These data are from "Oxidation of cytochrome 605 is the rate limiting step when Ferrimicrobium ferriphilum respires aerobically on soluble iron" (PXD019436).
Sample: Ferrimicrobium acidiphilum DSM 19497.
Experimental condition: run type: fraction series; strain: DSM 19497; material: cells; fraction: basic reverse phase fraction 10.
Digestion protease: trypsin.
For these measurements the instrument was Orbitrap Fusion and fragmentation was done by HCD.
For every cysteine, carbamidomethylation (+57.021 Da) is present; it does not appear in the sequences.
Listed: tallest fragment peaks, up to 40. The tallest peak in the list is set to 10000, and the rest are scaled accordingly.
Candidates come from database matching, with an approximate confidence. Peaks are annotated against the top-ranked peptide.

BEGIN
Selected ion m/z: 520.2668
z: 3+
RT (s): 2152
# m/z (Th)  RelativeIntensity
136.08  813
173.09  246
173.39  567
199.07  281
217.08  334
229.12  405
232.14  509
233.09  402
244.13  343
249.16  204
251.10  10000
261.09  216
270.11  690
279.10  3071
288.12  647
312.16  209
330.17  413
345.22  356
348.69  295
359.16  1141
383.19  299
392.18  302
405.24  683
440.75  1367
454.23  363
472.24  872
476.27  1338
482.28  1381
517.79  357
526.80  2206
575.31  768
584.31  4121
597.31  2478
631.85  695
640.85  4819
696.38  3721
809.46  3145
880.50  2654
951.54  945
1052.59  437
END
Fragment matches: 232.14 is y2; 345.22 is y3; 482.28 is y4; 597.31 is y5; 696.38 is y6; 348.69 is y6^2; 809.46 is y7; 405.24 is y7^2; 880.50 is y8; 440.75 is y8^2; 951.54 is y9; 476.27 is y9^2; 1052.59 is y10; 526.80 is y10^2; 584.31 is y11^2; 640.85 is y12^2; 279.10 is b2; 392.18 is b3; 517.79 is y10-H2O^2; 575.31 is y11-H2O^2; 631.85 is y12-H2O^2; 261.09 is b2-H2O; 251.10 is a2; 173.09 is internal TA; 199.07 is internal DT-H2O; 217.08 is internal DT; 229.12 is internal LD; 244.13 is internal TAA; 270.11 is internal DTA-H2O; 288.12 is internal DTA; 312.16 is internal LDT-H2O; 330.17 is internal LDT; 359.16 is internal DTAA; 136.08 is Imm-Y
Peptide matches:
1) DYLDTAALVDHLGR (high)
Chemical formula: C68H107N19O23
Error: -0.1 ppm
Explained intensity: 95%
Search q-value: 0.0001
From protein: Uncharacterized protein (FEAC_29840, A0A0D8FSS4)
Location: 140-153
Taxon: Ferrimicrobium acidiphilum